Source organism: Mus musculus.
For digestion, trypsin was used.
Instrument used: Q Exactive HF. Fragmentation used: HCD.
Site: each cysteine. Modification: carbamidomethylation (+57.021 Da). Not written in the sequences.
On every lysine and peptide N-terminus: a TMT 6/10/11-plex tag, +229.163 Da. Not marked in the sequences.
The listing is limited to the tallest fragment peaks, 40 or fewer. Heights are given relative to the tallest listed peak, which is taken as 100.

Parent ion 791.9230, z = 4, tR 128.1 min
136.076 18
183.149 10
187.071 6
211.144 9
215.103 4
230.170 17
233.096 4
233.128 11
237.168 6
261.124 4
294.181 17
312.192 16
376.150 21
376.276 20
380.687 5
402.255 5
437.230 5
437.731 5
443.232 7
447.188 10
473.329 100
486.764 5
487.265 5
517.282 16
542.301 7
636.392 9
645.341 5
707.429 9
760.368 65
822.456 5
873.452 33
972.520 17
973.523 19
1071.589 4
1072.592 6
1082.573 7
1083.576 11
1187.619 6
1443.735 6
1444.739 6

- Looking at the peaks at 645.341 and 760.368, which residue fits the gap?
  Observed 115.027, residue mass 115.027, matched to aspartate (D).

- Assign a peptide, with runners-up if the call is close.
  TADQDLVVDAGQPLTMVVPYDAYPK
Confidence in the match: 99%

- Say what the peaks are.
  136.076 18 imm. Y
183.149 10 int. PL-CO
187.071 6 int. AD
211.144 9 int. PL
215.103 4 int. VD
230.170 17 intact tag
233.096 4 int. TM
233.128 11 int. PY-CO
237.168 6 y2++
261.124 4 int. PY
294.181 17 int. PLT-H2O
312.192 16 int. PLT
376.150 21 int. PYD
376.276 20 y1
380.687 5 ?
402.255 5 b2
437.230 5 ?
437.731 5 ?
443.232 7 int. PLTM
447.188 10 int. PYDA
473.329 100 y2
486.764 5 ?
487.265 5 ?
517.282 16 b3
542.301 7 int. PLTMV
636.392 9 y3
645.341 5 b4
707.429 9 y4
760.368 65 b5
822.456 5 y5
873.452 33 b6
972.520 17 b7
973.523 19 b7 13C
1071.589 4 b8
1072.592 6 ?
1082.573 7 y7
1083.576 11 ?
1187.619 6 ?
1443.735 6 ?
1444.739 6 ?

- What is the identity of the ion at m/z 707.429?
  The ion observed at m/z 707.429 is y4. It represents the last 4 residues (AYPK), charge 1+.